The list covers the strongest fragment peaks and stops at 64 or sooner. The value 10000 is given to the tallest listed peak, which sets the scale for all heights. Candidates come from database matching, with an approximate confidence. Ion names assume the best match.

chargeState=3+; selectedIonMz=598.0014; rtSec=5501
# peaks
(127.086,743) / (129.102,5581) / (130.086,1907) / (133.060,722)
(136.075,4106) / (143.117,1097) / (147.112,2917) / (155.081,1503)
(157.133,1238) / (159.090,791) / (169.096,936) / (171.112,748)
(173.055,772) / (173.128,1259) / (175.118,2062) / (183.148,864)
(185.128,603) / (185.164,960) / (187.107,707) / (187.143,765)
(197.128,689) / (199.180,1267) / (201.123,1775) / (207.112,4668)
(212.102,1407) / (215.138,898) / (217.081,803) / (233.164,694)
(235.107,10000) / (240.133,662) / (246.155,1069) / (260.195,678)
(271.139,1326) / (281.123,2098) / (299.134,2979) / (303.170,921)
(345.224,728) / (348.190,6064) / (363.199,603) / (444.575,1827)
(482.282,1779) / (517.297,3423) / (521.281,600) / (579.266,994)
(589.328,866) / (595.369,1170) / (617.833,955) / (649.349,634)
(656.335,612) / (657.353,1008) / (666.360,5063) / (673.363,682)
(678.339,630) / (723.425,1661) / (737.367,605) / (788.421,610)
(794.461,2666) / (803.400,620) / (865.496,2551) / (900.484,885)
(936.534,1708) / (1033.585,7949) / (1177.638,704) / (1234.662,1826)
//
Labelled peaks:
175.118 y1
246.155 y2
345.224 y3
482.282 y4
595.369 y5
723.425 y6
794.461 y7
865.496 y8
936.534 y9
1033.585 y10
517.297 y10++
1177.638 y12
589.328 y12++
1234.662 y13
617.833 y13++
666.360 y14++
235.107 b2
348.190 b3
657.353 y14-H2O++
207.112 a2
127.086 internal PG-CO
143.117 internal VA-CO
155.081 internal PG
169.096 internal PA
171.112 internal VA
212.102 internal PGG
240.133 internal PAA
271.139 internal AAQ
299.134 internal PGGS
Putative peptide: SFILPGGSPAAAQLHVAR, probability 99%
Modifications: none
Molecular formula: C81H130N24O22
Calculated monoisotopic mass: 1790.9792 Da
Mass error: +1.8 ppm
Matched intensity: 62%
Precursor neutral mass: 1790.982 Da

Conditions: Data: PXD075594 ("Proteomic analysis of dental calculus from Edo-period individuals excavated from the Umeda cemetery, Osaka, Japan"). Recorded for this sample: organism: Homo sapiens; material: dental calculus (archaeological). The proteins had been digested by trypsin. Note that the data were acquired on Q Exactive Plus with HCD fragmentation.